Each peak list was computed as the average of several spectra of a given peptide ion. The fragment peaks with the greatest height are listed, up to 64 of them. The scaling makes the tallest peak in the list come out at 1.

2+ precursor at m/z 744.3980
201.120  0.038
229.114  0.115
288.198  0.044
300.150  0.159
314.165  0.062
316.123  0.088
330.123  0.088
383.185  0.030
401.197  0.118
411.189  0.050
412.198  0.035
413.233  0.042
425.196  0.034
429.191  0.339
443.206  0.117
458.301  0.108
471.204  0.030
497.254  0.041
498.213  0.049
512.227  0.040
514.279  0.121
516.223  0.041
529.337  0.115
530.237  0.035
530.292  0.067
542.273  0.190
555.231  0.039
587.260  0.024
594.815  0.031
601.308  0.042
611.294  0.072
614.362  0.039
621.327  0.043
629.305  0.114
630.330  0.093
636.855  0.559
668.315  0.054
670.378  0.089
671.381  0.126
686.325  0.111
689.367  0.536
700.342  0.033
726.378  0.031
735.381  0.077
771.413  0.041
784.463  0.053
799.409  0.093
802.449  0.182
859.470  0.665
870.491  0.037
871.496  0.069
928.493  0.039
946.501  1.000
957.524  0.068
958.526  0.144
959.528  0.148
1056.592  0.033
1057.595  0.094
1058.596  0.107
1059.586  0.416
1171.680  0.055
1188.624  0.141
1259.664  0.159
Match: VEAELSGIC[Carbamidomethyl]AGILR (confidence 99%)
Modifications: carbamidomethylation on C9
Formula: C63H110N18O21S
Intensity explained: 71%
Bond coverage: 10 of 13
Residues the ladder does not order: V1-E2, G11-I12, L13-R14
Peaks accounted for:
201.120  0.038 [a2]
229.114  0.115 [b2]
288.198  0.044 [y2]
300.150  0.159 [b3]
314.165  0.062 [internal AEL]
316.123  0.088 [n/a]
330.123  0.088 [internal EAE]
383.185  0.030 [n/a]
401.197  0.118 [a4]
411.189  0.050 [n/a]
412.198  0.035 [n/a]
413.233  0.042 [n/a]
425.196  0.034 [n/a]
429.191  0.339 [b4]
443.206  0.117 [internal EAEL]
458.301  0.108 [y4]
471.204  0.030 [n/a]
497.254  0.041 [n/a]
498.213  0.049 [n/a]
512.227  0.040 [n/a]
514.279  0.121 [a5]
516.223  0.041 [n/a]
529.337  0.115 [y5]
530.237  0.035 [n/a]
530.292  0.067 [y10++]
542.273  0.190 [b5]
555.231  0.039 [n/a]
587.260  0.024 [n/a]
594.815  0.031 [y11++]
601.308  0.042 [a6]
611.294  0.072 [b6-H2O]
614.362  0.039 [n/a]
621.327  0.043 [y12-H2O++]
629.305  0.114 [b6]
630.330  0.093 [y12++]
636.855  0.559 [n/a]
668.315  0.054 [b7-H2O]
670.378  0.089 [n/a]
671.381  0.126 [n/a]
686.325  0.111 [b7]
689.367  0.536 [y6]
700.342  0.033 [n/a]
726.378  0.031 [n/a]
735.381  0.077 [p-H2O++]
771.413  0.041 [a8]
784.463  0.053 [n/a]
799.409  0.093 [b8]
802.449  0.182 [y7]
859.470  0.665 [y8]
870.491  0.037 [n/a]
871.496  0.069 [n/a]
928.493  0.039 [y9-H2O]
946.501  1.000 [y9]
957.524  0.068 [n/a]
958.526  0.144 [n/a]
959.528  0.148 [n/a]
1056.592  0.033 [n/a]
1057.595  0.094 [n/a]
1058.596  0.107 [n/a]
1059.586  0.416 [y10]
1171.680  0.055 [n/a]
1188.624  0.141 [y11]
1259.664  0.159 [y12]

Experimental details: Organism: Zea mays. MS2 fragmentation method: CID.